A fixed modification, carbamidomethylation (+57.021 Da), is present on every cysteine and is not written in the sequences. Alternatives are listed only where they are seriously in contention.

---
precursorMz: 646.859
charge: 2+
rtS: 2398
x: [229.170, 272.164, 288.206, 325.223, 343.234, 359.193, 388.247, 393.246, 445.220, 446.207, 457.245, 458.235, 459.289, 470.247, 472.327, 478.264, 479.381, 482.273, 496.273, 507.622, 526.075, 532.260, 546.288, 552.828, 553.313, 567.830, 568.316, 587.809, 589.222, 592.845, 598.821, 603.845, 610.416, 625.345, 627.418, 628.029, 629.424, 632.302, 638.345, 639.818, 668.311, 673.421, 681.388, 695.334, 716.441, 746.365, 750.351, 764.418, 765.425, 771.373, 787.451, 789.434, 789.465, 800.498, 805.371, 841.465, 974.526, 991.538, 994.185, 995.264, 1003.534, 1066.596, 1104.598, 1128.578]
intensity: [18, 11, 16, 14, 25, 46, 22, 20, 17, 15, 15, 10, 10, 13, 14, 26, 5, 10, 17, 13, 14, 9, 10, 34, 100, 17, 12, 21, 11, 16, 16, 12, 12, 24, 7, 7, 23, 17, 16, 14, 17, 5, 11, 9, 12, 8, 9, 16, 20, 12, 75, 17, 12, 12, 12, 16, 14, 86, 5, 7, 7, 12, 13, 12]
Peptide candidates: {"STLGFCGVKPVK": "probable"}
Molecular formula: C58H97N15O16S; Cleavages seen: 5 of 11; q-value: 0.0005; Protein: Putative NADPH-quinone reductase (Modulator of drug activity B) (SAMN05444388_1021, A0A1M5IAZ4); Residues the ladder does not order: S1-L3, G7-K9, P10-K12
Interpreted peaks: y3-H2O at 325.223; y3 at 343.234; b4 at 359.193; int. CGVK at 445.220; y9++ at 496.273; y6 at 627.418; p-NH3++ at 638.345; y7 at 787.451; y9 at 991.538; b11-H2O at 1128.578

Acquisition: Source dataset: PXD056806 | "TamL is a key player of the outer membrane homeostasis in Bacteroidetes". Sample organism: Flavobacterium johnsoniae. Sample conditions: medium: CYE medium. The peptides result from digestion with trypsin. Spectra were acquired on timsTOF Pro.